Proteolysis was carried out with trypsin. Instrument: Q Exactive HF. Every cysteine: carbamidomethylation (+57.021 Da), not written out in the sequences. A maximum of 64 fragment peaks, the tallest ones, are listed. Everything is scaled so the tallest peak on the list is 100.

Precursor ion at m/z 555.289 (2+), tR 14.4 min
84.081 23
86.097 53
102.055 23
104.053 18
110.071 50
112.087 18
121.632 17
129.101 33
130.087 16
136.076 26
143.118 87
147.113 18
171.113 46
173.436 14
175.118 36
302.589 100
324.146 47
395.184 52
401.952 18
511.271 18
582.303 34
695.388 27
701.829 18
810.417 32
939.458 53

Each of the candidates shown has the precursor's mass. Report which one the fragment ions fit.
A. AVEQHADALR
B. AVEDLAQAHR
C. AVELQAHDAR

It's B: AVEDLAQAHR. Ion types: b and y; matched: 4 for A, 7 for B and 4 for C.

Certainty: 99%
Assigned peaks:
y1 175.118
y4 511.271
y5 582.303
y6 695.388
y7 810.417
y8 939.458
b2 171.113
a2 143.118
immonium L/I 86.097
immonium E 102.055
immonium H 110.071
immonium R-NH3 112.087